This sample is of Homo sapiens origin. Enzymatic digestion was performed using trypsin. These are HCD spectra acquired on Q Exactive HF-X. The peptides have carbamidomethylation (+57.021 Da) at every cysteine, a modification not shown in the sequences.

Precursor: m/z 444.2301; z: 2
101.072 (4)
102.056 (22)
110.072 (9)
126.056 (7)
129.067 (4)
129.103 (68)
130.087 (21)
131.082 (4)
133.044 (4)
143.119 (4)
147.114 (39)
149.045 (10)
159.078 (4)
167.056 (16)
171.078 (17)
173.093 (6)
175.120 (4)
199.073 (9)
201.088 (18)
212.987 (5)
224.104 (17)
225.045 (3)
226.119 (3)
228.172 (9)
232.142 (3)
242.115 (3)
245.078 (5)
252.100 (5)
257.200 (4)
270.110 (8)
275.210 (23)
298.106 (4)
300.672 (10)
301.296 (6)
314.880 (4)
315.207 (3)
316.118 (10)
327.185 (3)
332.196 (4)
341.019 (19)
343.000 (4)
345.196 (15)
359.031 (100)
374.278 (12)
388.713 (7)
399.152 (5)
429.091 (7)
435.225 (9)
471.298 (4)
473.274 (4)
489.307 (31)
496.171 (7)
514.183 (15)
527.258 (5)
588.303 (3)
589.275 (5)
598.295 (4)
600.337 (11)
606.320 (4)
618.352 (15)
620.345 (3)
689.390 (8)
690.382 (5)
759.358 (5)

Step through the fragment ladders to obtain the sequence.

The precursor at m/z 444.2301, charge 2+, has a neutral mass of 886.446 Da.

The y series is read from the C-terminus and starts from water plus a proton (19.018):
y1 147.114: +128.096 = K
y2 275.210: +128.096 = K
y3 374.278: +99.068 = V
y4 489.307: +115.029 = D
y5 618.352: +129.045 = E
y6 689.390: +71.038 = A
The whole peptide (MH+) lies 198.06 above the last y ion, matching a gap that this step does not resolve

We read the b series from the N-terminus, starting from a proton (1.007):
b(n) 199.073: +198.066 = a gap that this step does not resolve
b(n) 270.110: +71.037 = A
b(n) 399.152: +129.042 = E
b(n) 514.183: +115.031 = D
Remainder from the last b ion to MH+ minus water: 355.26 = a gap that this step does not resolve

Partial sequence: <198.066>AEDVKK.

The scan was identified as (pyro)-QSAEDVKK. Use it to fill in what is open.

Gap 198.066 -> (pyro)-QS (198.064)
Total: 886.440 Da calculated, 886.446 Da from the precursor.

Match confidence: 99%
Peak annotations: 147.114 (y1 +K); 275.210 (y2 +K); 374.278 (y3 +V); 489.307 (y4 +D); 618.352 (y5 +E); 689.390 (y6 +A); 345.196 (y6^2); 388.713 (y7^2 +S); 199.073 (b2 +(pyro)-QS); 270.110 (b3 +A); 399.152 (b4 +E); 514.183 (b5 +D); 129.103 (y1-H2O); 130.087 (y1-NH3); 257.200 (y2-H2O); 471.298 (y4-H2O); 600.337 (y5-H2O); 300.672 (y5-H2O^2); 252.100 (b3-H2O); 496.171 (b5-H2O); 171.078 (a2); 242.115 (a3); 435.225 (parent-H2O^2); 298.106 (int(AED-H2O)); 316.118 (int(AED)); 101.072 (Q immonium); 102.056 (E immonium)